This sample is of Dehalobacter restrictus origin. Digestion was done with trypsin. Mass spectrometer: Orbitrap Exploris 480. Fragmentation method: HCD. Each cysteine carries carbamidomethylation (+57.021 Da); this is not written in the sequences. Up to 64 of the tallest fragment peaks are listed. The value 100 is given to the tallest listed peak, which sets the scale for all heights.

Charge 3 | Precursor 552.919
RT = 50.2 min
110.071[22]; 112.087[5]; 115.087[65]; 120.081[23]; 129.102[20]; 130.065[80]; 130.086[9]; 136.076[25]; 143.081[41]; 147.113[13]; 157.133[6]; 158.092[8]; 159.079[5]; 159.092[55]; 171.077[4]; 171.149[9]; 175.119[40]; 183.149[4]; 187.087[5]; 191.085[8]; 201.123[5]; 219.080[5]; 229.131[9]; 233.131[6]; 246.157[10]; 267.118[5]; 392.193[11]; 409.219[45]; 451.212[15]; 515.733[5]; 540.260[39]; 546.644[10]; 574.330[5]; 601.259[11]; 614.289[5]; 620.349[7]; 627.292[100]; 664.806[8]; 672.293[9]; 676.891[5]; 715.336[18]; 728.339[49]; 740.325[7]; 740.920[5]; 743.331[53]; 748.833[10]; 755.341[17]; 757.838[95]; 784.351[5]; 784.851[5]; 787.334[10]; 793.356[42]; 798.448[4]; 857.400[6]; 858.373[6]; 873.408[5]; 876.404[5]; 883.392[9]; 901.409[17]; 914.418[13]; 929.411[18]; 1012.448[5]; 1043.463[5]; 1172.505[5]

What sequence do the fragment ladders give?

A neutral mass of 1655.735 Da follows from the precursor at m/z 552.919 with charge 3+.

y-ion series, C-terminus onward, starting at 19.018 (water plus a proton):
y1 175.119: +156.101 = R
y2 246.157: +71.038 = A
y3 409.219: +163.062 = Y
y4 540.260: +131.041 = M
y5 627.292: +87.032 = S
y6 728.339: +101.047 = T
y7 914.418: +186.079 = W
y8 1043.463: +129.045 = E
y9 1172.505: +129.042 = E
Beyond the last y ion, up to the whole peptide (MH+): 484.24 = a gap of unknown composition

b series | from N-terminus | start H+ (1.007):
b2 143.081: +142.074 = maybe A + A
b ion 614.289: +471.208 = a gap of unknown composition
b ion 743.331: +129.042 = E
b ion 929.411: +186.080 = W

The complement of y 1172.505 lies 342.16 from b 143.081: tentatively R + W, order unknown

These singly charged ions give only part of the sequence: {142.074}{342.16}EEWTSMYAR.

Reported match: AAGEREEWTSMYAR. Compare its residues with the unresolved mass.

AA weighs 142.074, for the gap of 142.074.
GER weighs 342.165, for the gap of 342.16.
Its calculated mass is 1655.736 Da, and the precursor gives 1655.735.

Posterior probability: 99%
Peak assignments: 175.119 = y1, 246.157 = y2, 409.219 = y3, 540.260 = y4, 627.292 = y5, 728.339 = y6, 914.418 = y7, 1043.463 = y8, 1172.505 = y9, 664.806 = y10^2, 757.838 = y12^2, 793.356 = y13^2, 143.081 = b2, 614.289 = b6, 743.331 = b7, 929.411 = b8, 515.733 = b9^2, 158.092 = y1-NH3, 229.131 = y2-NH3, 392.193 = y3-NH3, 748.833 = y12-H2O^2, 784.351 = y13-H2O^2, 784.851 = y13-NH3^2, 1012.448 = b9-H2O, 115.087 = a2, 715.336 = a7, 191.085 = int(SM-CO), 219.080 = int(SM), 112.087 = R-NH3 immonium, 136.076 = Y immonium, 159.092 = W immonium